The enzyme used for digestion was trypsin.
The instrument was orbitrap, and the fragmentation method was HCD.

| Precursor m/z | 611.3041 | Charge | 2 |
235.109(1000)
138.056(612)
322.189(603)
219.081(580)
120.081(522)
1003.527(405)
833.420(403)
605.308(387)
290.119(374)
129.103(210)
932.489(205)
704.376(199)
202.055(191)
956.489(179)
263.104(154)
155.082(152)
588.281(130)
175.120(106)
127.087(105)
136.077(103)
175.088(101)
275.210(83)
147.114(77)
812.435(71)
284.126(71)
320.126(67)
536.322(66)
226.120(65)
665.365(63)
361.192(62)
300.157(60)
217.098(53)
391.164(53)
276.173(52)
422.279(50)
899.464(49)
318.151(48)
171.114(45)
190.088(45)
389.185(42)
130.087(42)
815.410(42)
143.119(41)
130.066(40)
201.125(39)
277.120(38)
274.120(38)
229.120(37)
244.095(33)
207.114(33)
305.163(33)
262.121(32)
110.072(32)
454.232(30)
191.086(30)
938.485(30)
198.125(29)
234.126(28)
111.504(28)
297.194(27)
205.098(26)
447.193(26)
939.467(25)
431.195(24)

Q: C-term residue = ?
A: The residue is arginine (R).

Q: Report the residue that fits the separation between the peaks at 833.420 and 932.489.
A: Peak-to-peak difference 99.069; matches valine (V), residue mass 99.068.

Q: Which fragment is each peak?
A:
175.120: y(1) +R
322.189: y(2) +F
605.308: y(5) +PAD
704.376: y(6) +V
833.420: y(7) +E
932.489: y(8) +V
1003.527: y(9) +A
219.081: b(2) +AM[Oxidation]
290.119: b(3) +A
389.185: b(4) +V
305.163: y(2)-17
588.281: y(5)-17
815.410: y(7)-18
155.082: b(2)-64
226.120: b(3)-64
454.232: b(5)-64
191.086: a(2)
262.121: a(3)
361.192: a(4)
143.119: int. AV-28
171.114: int. AV
201.125: int. VE-28
229.120: int. VE
284.126: int. PAD
300.157: int. AVE
318.151: int. M[Oxidation]AV
431.195: int. PADF
447.193: int. M[Oxidation]AVE
120.081: immonium F

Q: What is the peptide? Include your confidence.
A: AM[Oxidation]AVEVPADFR
Certainty: very high
Close rivals: none
Another precursor seems to contribute: DFGSFENFKK (2+), giving y(1) 147.114, b(2) 263.104, y(2) 275.210, b(3) 320.126, y(3) 422.279, y(4) 536.322, y(5) 665.365, y(6) 812.435, y(7) 899.464, y(8) 956.489